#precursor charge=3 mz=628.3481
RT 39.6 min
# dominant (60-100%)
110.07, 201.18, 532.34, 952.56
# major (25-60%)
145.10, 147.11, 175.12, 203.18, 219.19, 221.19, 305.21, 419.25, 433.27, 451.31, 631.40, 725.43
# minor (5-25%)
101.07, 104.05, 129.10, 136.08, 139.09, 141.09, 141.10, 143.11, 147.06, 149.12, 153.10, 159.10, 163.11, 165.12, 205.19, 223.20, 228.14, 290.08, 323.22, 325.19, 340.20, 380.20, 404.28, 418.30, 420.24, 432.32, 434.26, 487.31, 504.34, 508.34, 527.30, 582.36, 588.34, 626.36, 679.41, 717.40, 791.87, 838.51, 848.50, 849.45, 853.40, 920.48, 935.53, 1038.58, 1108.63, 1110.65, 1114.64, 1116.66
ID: (itraq8)-QVVC(pam)DLGNPMK(itraq8) 70%
Observed mass: 1882.022 Da
Fragment annotation: 101.07 -> imm. Q, 104.05 -> imm. M, 305.21 -> intact tag, 340.20 -> y3++, 433.27 -> b1, 451.31 -> y1, 504.34 -> a2, 532.34 -> b2, 582.36 -> y2, 631.40 -> b3, 679.41 -> y3, 920.48 -> b5

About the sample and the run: Sample: Capra hircus. Recorded for this sample: strain: Anhui white goat; material: ovary; itraq mix: prepubertal and pubertal ovaries. The proteins were cleaved with trypsin. MS/MS acquired on Q Exactive HF.